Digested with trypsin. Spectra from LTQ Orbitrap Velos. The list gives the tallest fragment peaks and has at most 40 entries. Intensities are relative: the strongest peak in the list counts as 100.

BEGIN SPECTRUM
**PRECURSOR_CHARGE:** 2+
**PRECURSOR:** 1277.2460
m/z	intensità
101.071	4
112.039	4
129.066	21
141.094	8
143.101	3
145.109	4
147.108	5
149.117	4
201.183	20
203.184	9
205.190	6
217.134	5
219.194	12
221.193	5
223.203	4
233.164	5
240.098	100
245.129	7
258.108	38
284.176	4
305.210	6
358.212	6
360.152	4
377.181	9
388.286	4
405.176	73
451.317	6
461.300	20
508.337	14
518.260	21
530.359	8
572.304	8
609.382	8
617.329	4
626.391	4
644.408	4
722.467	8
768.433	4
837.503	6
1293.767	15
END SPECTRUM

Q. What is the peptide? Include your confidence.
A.
- (+42.01)-SQFIVNPK(+304.21)PFLVDLTGK(+304.21): 0.99

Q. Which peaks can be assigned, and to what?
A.
| m/z | ion |
|---|---|
| 240.10 | b2-H2O |
| 405.18 | b3 |
| 258.11 | b2 |
| 518.26 | b4 |
| 1293.77 | y9 |
| 508.34 | y2 |
| 377.18 | a3 |
| 722.47 | y4 |
| 609.38 | y3 |
| 530.36 | internal-PK(+304.21) |
| 572.30 | internal-PFLVD |
| 245.13 | internal-PF |
| 358.21 | internal-PFL |
| 305.21 | tag ion |
| 451.32 | y1 |
| 837.50 | y5 |
| 217.13 | internal-PF-CO |
| 617.33 | b5 |
| 101.07 | immonium Q |

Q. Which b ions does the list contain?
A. b2, b3, b4 and b5.

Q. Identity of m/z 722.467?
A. The ion y4 gives the peak at m/z 722.467; it corresponds to the last 4 residues (LTGK), charge 1+.

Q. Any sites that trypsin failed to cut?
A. There are none.